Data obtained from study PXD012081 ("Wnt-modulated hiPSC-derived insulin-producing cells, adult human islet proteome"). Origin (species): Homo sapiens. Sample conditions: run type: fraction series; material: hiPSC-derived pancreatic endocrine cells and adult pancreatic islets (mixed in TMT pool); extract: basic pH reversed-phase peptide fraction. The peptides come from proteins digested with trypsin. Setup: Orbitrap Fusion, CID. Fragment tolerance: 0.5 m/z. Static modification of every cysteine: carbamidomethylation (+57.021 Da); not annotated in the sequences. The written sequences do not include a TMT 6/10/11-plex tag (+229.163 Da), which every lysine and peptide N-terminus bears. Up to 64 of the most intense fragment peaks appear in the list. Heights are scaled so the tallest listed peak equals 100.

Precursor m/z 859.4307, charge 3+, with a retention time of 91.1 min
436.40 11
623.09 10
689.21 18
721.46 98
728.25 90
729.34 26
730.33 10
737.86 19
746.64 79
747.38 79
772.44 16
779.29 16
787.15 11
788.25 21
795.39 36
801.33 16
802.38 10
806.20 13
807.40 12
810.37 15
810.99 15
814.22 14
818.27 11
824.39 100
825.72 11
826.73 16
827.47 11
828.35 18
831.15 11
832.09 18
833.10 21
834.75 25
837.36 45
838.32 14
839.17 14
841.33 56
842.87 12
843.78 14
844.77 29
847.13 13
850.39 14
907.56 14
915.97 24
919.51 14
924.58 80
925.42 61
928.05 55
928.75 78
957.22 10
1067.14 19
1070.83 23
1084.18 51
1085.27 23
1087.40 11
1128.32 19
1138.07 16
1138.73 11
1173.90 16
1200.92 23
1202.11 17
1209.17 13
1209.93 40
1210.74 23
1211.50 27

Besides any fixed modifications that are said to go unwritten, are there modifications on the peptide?
No modification to report.

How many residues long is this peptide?
Length: 19 residues.

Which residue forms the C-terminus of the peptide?
Arginine, written R.

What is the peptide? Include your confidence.
ATGFDGGNKADQLDYENFR (almost certain, 99%)

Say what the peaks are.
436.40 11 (unassigned)
623.09 10 (unassigned)
689.21 18 (unassigned)
721.46 98 (b5)
728.25 90 (y5)
729.34 26 (y5 iso1)
730.33 10 (unassigned)
737.86 19 (unassigned)
746.64 79 (b11^2+)
747.38 79 (unassigned)
772.44 16 (unassigned)
779.29 16 (unassigned)
787.15 11 (unassigned)
788.25 21 (unassigned)
795.39 36 (unassigned)
801.33 16 (unassigned)
802.38 10 (unassigned)
806.20 13 (unassigned)
807.40 12 (unassigned)
810.37 15 (unassigned)
810.99 15 (b12^2+)
814.22 14 (y11^2+)
818.27 11 (unassigned)
824.39 100 (unassigned)
825.72 11 (unassigned)
826.73 16 (unassigned)
827.47 11 (unassigned)
828.35 18 (unassigned)
831.15 11 (unassigned)
832.09 18 (unassigned)
833.10 21 (unassigned)
834.75 25 (unassigned)
837.36 45 (unassigned)
838.32 14 (unassigned)
839.17 14 (unassigned)
841.33 56 (unassigned)
842.87 12 (unassigned)
843.78 14 (unassigned)
844.77 29 (unassigned)
847.13 13 (unassigned)
850.39 14 (unassigned)
907.56 14 (unassigned)
915.97 24 (unassigned)
919.51 14 (unassigned)
924.58 80 (unassigned)
925.42 61 (unassigned)
928.05 55 (unassigned)
928.75 78 (y14^2+)
957.22 10 (unassigned)
1067.14 19 (unassigned)
1070.83 23 (unassigned)
1084.18 51 (y8)
1085.27 23 (y8 iso1)
1087.40 11 (unassigned)
1128.32 19 (b17^2+)
1138.07 16 (unassigned)
1138.73 11 (y18^2+)
1173.90 16 (unassigned)
1200.92 23 (unassigned)
1202.11 17 (unassigned)
1209.17 13 (unassigned)
1209.93 40 (unassigned)
1210.74 23 (unassigned)
1211.50 27 (unassigned)

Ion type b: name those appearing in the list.
b5, b11, b12 and b17.